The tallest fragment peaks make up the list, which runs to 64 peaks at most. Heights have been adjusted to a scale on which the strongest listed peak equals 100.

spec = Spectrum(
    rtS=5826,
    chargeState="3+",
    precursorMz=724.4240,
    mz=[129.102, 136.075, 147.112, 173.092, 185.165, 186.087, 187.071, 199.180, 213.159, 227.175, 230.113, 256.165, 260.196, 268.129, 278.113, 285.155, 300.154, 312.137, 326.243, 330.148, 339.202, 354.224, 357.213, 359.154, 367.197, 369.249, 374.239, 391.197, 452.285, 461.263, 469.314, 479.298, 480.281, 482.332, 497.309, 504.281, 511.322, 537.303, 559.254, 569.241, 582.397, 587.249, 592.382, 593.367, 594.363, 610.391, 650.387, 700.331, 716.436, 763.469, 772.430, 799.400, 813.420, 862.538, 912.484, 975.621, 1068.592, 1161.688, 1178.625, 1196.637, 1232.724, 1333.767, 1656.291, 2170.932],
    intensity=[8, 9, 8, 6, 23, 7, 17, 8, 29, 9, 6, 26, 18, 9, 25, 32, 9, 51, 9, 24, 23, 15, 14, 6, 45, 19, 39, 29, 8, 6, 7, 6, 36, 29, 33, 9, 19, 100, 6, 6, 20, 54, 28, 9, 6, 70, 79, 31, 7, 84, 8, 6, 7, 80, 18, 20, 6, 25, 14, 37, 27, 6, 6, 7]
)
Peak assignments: 129.10 y1-H2O; 136.08 imm. Y; 147.11 y1; 173.09 int TA; 185.17 int VL-CO; 186.09 b2; 187.07 int GE; 199.18 int LL-CO; 213.16 int VL; 227.18 int LL; 230.11 int TAG; 256.17 int GVV; 260.20 y2; 268.13 b3-NH3; 278.11 int YN; 285.16 b3; 300.15 int GEI; 312.14 int PMT-H2O; 326.24 int VLL; 330.15 int PMT; 357.21 y3-NH3; 359.15 int TAGE; 367.20 b4-NH3; 369.25 int GVVL; 374.24 y3; 391.20 int IYN; 469.31 a5; 479.30 b5-H2O; 480.28 b5-NH3; 497.31 b5; 504.28 int LIYN; 537.30 y4; 582.40 a6; 587.25 int PMTAGE; 592.38 b6-H2O; 593.37 b6-NH3; 610.39 b6; 650.39 y5; 763.47 y6; 772.43 y14-H2O++; 862.54 y7; 975.62 y8; 1161.69 y10; 1178.63 b12-H2O; 1196.64 b12; 1232.72 y11; 1333.77 y12
Candidates, best first:
#1 QGVVLLPMTAGEIVLIYNLK (99%)
Mods: none
Chemical formula: C101H171N23O27S
Calculated monoisotopic mass: 2170.2435 Da
Mass error: +3.0 ppm
Intensity explained: 86%
Backbone bonds with an ion: 15 of 19
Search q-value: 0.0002
Protein match: Phosphate-binding protein PstS (THSYN_30830, A0A2K8UII5)
Order not fixed by the main ion series: Q1-G2, V4-L5, P7-M8, G11-E12

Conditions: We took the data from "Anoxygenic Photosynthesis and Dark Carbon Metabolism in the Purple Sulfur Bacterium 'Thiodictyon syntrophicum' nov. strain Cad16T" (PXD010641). The biological material was derived from Candidatus Thiodictyon syntrophicum str. Cad16. Sample details: strain: Cad16T; genome: GCA_002813775.1; material: cells from in situ dialysis bag culture; medium: autotrophic Pfennig's medium II; setting: Lake Cadagno chemocline, in situ. The sample was digested using trypsin. Measured on Q Exactive (HCD).